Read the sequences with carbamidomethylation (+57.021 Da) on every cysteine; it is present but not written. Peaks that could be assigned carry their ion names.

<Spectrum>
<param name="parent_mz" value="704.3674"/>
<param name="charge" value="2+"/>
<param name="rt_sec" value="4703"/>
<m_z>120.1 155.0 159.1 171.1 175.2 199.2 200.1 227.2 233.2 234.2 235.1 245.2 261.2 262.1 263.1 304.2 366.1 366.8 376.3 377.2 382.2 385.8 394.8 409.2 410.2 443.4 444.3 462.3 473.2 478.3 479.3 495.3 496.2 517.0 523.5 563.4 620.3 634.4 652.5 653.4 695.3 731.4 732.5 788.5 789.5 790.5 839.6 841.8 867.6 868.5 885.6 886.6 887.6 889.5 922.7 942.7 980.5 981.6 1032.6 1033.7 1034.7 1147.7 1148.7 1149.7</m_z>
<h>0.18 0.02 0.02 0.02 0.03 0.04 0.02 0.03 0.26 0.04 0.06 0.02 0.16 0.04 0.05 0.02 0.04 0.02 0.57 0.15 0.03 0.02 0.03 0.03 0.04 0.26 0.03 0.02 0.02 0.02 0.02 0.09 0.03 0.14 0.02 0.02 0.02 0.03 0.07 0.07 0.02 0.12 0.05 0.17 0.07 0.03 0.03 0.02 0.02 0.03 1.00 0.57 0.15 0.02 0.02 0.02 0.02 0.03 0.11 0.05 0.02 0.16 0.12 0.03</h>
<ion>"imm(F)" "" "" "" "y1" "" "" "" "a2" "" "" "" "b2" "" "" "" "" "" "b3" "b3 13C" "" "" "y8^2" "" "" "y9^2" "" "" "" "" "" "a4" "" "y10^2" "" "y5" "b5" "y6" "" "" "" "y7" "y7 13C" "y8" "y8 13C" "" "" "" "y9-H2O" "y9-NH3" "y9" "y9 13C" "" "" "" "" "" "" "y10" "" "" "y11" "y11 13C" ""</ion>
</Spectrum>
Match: LFDFPGPATSLSR
Estimated confidence: very high
Calculated monoisotopic mass: 1406.7194 Da
Error: +0.6 ppm
Bond coverage: 8 of 12
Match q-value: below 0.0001
Taxon: Toxoplasma gondii
Neutral mass: 1406.720 Da

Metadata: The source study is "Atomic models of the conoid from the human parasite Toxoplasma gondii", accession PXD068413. The biological material was derived from Toxoplasma gondii. Cleaved with trypsin. Spectrometer: Orbitrap Eclipse. Fragment masses are of low resolution, good to about 0.5 m/z.